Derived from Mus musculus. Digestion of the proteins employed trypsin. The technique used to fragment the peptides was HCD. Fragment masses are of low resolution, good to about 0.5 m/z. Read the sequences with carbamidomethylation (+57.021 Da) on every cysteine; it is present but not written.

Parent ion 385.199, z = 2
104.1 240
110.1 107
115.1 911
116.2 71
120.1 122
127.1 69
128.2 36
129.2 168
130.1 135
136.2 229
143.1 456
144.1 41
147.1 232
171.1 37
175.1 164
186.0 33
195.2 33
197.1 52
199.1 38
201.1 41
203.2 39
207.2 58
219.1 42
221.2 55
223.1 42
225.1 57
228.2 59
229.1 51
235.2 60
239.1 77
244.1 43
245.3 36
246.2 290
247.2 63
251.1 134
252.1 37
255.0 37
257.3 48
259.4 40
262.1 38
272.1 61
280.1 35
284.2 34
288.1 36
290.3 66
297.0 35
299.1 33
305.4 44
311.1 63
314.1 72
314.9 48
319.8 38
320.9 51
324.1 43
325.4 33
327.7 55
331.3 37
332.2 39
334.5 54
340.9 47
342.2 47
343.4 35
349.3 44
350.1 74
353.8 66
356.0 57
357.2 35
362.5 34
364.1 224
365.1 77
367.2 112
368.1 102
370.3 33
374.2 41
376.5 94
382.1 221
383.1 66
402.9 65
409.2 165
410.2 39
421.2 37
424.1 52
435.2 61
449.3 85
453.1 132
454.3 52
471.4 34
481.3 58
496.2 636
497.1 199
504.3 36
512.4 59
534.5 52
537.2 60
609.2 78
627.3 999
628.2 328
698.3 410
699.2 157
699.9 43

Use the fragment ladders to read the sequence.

The precursor, m/z 385.199 with charge state 2+, has neutral mass 768.383 Da.

y series, C-terminal residue first, counted from water plus a proton (19.018):
y1 147.1: +128.1 = K/Q
y2 246.2: +99.1 = V
y3 409.2: +163.0 = Y
y4 496.2: +87.0 = S
y5 627.3: +131.1 = M
y6 698.3: +71.0 = A
Remainder from the last y ion to MH+: 71.1 = A

Answer: the peptide is AAMSYVK, with calculated mass 768.384 Da. Note that the steps do not separate K from Q.

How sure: confident
Fragment ions:
104.1 imm(M)
115.1 a2
129.2 y1-H2O
136.2 imm(Y)
143.1 b2
147.1 y1
228.2 y2-H2O
246.2 y2
376.5 precursor-H2O++
409.2 y3
410.2 y3 13C
496.2 y4
497.1 y4 13C
627.3 y5
628.2 y5 13C
698.3 y6
699.2 y6 13C